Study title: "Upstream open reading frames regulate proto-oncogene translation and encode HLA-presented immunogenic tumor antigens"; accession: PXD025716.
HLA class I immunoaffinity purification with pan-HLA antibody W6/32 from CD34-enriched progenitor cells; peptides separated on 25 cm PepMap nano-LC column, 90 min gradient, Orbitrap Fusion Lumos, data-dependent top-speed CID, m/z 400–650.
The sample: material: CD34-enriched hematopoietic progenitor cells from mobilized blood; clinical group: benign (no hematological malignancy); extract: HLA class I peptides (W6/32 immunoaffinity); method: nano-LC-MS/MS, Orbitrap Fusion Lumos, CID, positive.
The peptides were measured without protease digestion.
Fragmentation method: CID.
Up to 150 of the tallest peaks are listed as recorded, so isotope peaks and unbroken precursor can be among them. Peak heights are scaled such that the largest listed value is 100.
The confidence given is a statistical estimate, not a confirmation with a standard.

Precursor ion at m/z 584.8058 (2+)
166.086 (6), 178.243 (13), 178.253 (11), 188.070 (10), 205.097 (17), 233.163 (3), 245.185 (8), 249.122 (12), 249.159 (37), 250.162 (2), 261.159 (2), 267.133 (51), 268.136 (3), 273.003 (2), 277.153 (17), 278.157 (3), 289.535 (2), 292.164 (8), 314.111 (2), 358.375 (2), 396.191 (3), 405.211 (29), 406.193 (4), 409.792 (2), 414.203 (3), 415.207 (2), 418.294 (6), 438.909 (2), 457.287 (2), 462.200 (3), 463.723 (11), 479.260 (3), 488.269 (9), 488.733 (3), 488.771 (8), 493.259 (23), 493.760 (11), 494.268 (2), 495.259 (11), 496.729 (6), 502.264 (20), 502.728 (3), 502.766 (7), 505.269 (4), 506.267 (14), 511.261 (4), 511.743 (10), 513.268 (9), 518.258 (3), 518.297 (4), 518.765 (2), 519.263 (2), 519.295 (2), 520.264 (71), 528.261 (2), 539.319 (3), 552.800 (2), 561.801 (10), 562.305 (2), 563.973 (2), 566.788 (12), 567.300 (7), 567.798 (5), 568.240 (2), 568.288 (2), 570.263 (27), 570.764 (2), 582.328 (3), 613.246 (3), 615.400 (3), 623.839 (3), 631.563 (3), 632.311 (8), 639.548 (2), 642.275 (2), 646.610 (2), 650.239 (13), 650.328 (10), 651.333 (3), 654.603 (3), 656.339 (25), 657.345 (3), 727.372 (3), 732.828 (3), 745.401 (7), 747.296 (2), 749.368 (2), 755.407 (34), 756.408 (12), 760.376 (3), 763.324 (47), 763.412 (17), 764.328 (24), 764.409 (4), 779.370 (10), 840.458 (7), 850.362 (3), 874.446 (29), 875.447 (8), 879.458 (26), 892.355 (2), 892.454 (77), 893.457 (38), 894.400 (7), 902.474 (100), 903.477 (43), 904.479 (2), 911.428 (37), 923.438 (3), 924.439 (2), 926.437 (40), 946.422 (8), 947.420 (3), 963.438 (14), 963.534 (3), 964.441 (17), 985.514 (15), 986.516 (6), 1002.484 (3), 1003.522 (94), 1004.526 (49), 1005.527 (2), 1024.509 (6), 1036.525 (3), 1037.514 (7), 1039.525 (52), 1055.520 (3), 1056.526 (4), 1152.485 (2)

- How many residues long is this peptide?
  The peptide is 9 residues long.

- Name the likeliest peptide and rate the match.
  LYELHVFTF (prob. 99%)

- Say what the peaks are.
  [(166.086, "y1"), (249.122, "y2-H2O"), (249.159, "a2"), (250.162, "a2 M+1"), (267.133, "y2"), (268.136, "y2 M+1"), (277.153, "b2"), (278.157, "b2 M+1"), (396.191, "y3-H2O"), (406.193, "b3"), (414.203, "y3"), (415.207, "y3 M+1"), (479.260, "int ELHV"), (493.259, "b8-H2O++"), (493.760, "b8-H2O++ M+1"), (495.259, "y4-H2O"), (502.264, "b8++"), (502.766, "b8++ M+1"), (513.268, "y4"), (528.261, "y8++"), (632.311, "y5-H2O"), (650.328, "y5"), (651.333, "y5 M+1"), (656.339, "b5"), (657.345, "b5 M+1"), (745.401, "y6-H2O"), (755.407, "b6"), (756.408, "b6 M+1"), (763.412, "y6"), (764.409, "y6 M+1"), (874.446, "y7-H2O"), (875.447, "y7-H2O M+1"), (892.454, "y7"), (893.457, "y7 M+1"), (902.474, "b7"), (903.477, "b7 M+1"), (904.479, "b7 M+2"), (985.514, "b8-H2O"), (986.516, "b8-H2O M+1"), (1003.522, "b8"), (1004.526, "b8 M+1"), (1005.527, "b8 M+2"), (1037.514, "y8-H2O"), (1055.520, "y8"), (1056.526, "y8 M+1")]

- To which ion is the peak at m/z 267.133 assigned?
  m/z 267.133 is y2: the last 2 residues (TF), charge 1+.